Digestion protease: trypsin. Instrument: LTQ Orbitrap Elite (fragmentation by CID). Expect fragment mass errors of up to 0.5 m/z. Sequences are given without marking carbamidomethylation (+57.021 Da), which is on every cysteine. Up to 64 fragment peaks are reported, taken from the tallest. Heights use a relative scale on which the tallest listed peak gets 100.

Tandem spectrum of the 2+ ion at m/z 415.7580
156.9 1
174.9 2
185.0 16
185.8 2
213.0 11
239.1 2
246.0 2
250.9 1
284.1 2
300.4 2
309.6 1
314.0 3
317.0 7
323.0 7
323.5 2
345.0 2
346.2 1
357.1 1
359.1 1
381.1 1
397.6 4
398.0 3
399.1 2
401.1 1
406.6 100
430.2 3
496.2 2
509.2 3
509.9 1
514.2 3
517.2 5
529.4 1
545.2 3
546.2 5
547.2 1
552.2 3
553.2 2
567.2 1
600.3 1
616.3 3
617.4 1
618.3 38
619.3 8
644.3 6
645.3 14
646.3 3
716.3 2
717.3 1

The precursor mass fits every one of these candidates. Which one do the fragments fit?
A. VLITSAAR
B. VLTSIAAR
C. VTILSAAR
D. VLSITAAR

Candidate B, VLTSIAAR. The number of matched b and y ions is 7 for A, 11 for B, 6 for C and 8 for D.

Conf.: secure, 99%
Ion assignments: 174.9 is y1, 185.0 is a2, 213.0 is b2, 314.0 is b3, 317.0 is y3, 406.6 is prec-H2O++, 430.2 is y4, 496.2 is b5-H2O, 514.2 is b5, 517.2 is y5, 618.3 is y6, 619.3 is y6 iso1